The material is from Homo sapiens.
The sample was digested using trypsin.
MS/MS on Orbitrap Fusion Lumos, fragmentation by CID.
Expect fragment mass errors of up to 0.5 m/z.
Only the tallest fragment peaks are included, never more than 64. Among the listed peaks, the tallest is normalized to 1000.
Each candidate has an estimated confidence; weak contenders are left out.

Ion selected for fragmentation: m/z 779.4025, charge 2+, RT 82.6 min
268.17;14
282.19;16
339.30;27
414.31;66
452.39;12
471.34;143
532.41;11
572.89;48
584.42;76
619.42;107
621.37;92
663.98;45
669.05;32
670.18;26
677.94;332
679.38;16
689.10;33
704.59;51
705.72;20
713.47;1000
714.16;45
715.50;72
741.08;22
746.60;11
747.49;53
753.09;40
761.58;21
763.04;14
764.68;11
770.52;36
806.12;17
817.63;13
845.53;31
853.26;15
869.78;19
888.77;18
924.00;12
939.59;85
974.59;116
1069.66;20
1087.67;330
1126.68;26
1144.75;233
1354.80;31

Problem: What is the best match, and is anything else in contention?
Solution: (tmt)-SNTSPEELGPLAN, probability 0.99

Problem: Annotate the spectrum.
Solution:
y5: 471.34
b3: 532.41
y6: 584.42
b4: 619.42
y7: 713.47
p-H2O++: 770.52
b6: 845.53
y9: 939.59
b7: 974.59
b8-H2O: 1069.66
b8: 1087.67
b9-H2O: 1126.68
b9: 1144.75
b11: 1354.80

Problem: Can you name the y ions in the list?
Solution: y5, y6, y7 and y9.

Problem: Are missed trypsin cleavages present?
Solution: No, none.